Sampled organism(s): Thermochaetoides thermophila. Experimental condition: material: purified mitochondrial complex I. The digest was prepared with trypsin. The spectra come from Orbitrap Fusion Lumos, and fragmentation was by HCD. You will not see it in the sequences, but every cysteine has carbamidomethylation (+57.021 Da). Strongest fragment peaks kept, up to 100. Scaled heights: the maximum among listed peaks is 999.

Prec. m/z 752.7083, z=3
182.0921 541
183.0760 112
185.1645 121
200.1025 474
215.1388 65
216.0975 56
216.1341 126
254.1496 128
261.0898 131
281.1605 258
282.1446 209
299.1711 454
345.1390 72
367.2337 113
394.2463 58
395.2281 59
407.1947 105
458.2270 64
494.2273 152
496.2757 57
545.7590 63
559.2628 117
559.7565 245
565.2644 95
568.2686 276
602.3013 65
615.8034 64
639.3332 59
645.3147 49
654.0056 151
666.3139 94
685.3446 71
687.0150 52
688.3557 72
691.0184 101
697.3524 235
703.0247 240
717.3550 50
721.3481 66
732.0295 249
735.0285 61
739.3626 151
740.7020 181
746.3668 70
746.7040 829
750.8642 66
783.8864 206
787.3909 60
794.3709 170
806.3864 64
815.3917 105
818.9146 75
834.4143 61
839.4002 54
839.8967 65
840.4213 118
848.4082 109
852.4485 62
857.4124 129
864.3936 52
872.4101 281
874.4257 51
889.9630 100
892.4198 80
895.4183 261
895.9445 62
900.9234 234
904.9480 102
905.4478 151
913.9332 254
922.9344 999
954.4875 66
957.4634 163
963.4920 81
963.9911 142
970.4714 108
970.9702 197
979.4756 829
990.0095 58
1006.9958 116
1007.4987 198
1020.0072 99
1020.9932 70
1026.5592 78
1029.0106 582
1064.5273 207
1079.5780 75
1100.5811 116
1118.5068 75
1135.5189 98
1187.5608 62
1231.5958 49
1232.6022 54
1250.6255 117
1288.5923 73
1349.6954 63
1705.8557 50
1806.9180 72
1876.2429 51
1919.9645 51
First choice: QAVITNELVEIITGATASKEM with a calcium ion in place of two protons (+37.947 Da) (unlocalised)
Confidence: highly likely, 90%
What each peak is: 407.19 is y3, 494.23 is y4, 565.26 is y5, 666.31 is y6, 794.37 is y8, 895.42 is y9, 1250.63 is y12, 1349.70 is y13, 815.39 is y15++, 872.41 is y16++, 922.93 is y17++, 979.48 is y18++, 1029.01 is y19++, 1064.53 is y20++, 200.10 is b2, 299.17 is b3, 1135.52 is b10, 261.09 is y2-H2O, 806.39 is y15-H2O++, 913.93 is y17-H2O++, 970.47 is y18-H2O++, 970.97 is y18-NH3++, 1020.01 is y19-H2O++, 182.09 is b2-H2O, 183.08 is b2-NH3, 281.16 is b3-H2O, 282.14 is b3-NH3, 394.25 is b4-H2O, 395.23 is b4-NH3, 496.28 is b5-NH3, 1118.51 is b10-NH3, 1231.60 is b11-NH3, 746.70 is precursor-H2O+++, 215.14 is internal IT, 216.10 is internal TN, 216.13 is internal SK, 1232.60 is b11-NH3 iso1